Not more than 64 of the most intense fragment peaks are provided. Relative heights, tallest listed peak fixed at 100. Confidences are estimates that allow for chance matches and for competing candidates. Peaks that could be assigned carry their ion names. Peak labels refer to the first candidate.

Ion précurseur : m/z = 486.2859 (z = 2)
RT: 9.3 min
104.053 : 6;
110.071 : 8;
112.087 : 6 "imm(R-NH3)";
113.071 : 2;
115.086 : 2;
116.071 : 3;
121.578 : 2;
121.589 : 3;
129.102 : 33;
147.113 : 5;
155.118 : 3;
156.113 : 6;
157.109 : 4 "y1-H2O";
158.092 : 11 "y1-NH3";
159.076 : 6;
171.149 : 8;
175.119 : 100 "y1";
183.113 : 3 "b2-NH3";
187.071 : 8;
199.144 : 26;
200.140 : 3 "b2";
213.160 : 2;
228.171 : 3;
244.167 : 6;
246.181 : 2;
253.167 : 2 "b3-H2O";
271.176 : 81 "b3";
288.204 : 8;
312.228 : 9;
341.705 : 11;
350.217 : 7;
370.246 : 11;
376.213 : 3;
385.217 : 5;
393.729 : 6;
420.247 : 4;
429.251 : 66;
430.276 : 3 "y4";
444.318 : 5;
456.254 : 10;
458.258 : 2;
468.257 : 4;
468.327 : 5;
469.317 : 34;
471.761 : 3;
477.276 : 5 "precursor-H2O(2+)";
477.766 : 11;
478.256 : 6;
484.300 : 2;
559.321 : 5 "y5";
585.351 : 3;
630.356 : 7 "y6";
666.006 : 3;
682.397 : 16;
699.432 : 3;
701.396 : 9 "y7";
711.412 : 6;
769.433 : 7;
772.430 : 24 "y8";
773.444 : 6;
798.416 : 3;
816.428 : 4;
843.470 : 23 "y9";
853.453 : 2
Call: KAAAAELAAR, 99%
Mods: none | Molecular formula: C41H74N14O13 | Calculated mass: 970.5560 Da | Explained intensity: 42% | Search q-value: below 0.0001 | Precursor neutral mass: 970.557 Da

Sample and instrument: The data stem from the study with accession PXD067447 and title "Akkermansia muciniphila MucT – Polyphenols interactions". Sample origin: Akkermansia muciniphila ATCC BAA-835. Digestion: trypsin. The peptide ions were fragmented by HCD; the mass spectrometer was Orbitrap Exploris 480.